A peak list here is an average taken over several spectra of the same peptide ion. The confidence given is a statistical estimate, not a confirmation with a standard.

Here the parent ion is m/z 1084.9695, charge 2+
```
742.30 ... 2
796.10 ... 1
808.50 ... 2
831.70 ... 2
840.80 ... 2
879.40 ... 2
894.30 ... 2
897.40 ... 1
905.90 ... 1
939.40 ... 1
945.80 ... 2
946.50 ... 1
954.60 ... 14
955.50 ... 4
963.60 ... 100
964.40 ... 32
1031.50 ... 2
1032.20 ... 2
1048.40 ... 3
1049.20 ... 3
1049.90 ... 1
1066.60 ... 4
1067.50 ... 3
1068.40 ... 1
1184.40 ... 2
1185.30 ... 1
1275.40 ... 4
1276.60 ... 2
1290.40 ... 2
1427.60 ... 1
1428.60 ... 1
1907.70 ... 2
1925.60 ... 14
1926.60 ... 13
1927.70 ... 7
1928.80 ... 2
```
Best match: YFFFHHSHGDTMTAMDPK, probability 0.90
Modifications: none; Chemical formula: C99H133N25O27S2; Species: Rattus norvegicus; Stretches of unproven order: Y1-H6, S7-H8, G9-D10, T11-D16, P17-K18
Fragment assignments:
- b16^2+, 963.60
- b16, 1925.60
- b16-H2O^2+, 954.60
- b16 iso1, 1926.60
- b10, 1275.40
- y10, 1066.60
- y10-NH3, 1049.20
- y10 iso1, 1067.50
- y10-H2O, 1048.40
- b10 iso1, 1276.60
- b6, 879.40
- y8, 894.30

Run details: Sample organism: Rattus norvegicus. The fragmentation method was CID. The fragment scans are low resolution (about ±0.5 m/z).